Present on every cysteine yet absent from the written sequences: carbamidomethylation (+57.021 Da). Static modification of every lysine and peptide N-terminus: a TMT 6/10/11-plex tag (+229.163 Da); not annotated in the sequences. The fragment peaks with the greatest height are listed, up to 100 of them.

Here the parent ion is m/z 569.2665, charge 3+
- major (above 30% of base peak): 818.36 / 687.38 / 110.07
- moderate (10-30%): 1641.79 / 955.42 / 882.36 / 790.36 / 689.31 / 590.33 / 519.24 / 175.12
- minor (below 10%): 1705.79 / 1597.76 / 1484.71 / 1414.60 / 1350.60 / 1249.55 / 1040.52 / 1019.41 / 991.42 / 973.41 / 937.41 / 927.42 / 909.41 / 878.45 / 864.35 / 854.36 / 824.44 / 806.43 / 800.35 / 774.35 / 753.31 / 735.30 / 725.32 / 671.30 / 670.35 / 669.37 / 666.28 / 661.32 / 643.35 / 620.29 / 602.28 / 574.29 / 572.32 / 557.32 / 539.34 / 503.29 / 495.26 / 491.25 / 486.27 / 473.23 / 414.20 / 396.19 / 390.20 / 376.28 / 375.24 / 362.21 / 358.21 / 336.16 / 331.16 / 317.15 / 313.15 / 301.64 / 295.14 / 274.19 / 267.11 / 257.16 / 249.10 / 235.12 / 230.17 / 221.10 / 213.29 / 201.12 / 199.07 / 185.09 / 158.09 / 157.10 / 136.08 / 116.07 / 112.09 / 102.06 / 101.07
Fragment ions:
- 175.12: y1 +R
- 274.19: y2 +V
- 375.24: y3 +T
- 503.29: y4 +Q
- 590.33: y5 +S
- 687.38: y6 +P
- 824.44: y7 +H
- 1040.52: y9 +SE
- 390.20: b1 +C
- 519.24: b2 +E
- 666.28: b3 +M[Oxidation]
- 753.31: b4 +S
- 882.36: b5 +E
- 1019.41: b6 +H
- 158.09: y1-NH3
- 257.16: y2-NH3
- 358.21: y3-NH3
- 486.27: y4-NH3
- 572.32: y5-H2O
- 669.37: y6-H2O
- 670.35: y6-NH3
- 806.43: y7-H2O
- 602.28: b3-CH4SO
- 689.31: b4-CH4SO
- 735.30: b4-H2O
- 818.36: b5-CH4SO
- 864.35: b5-H2O
- 955.42: b6-CH4SO
- 1414.60: b10-H2O
- 362.21: a1
- 491.25: a2
- 725.32: a4
- 854.36: a5
- 991.42: a6
- 1705.79: precursor
- 157.10: int. PS-CO
- 185.09: int. PS
- 201.12: int. TV
- 235.12: int. HP
- 249.10: int. EH-H2O
- 267.11: int. EH
- 295.14: int. PSQ-H2O
- 313.15: int. PSQ
- 317.15: int. SQT
- 414.20: int. PSQT
- 101.07: imm. Q
- 102.06: imm. E
- 110.07: imm. H
- 112.09: imm. R-NH3
- 230.17: intact tag
Peptide call: CEM[Oxidation]SEHPSQTVR - 99%
Molecular formula: C65[13C]4H113N20[15N]O25S2; Calculated monoisotopic mass: 1704.7762 Da; Error: +0.8 ppm; Cleavages seen: 11 of 11; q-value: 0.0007; Observed mass: 1704.778 Da

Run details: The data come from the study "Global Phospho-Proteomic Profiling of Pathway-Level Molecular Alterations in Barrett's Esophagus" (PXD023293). Organism of origin: Homo sapiens. Digestion was done with trypsin. The instrument was Q Exactive HF-X. The software merged each recognised isotope cluster into one peak at charge 1.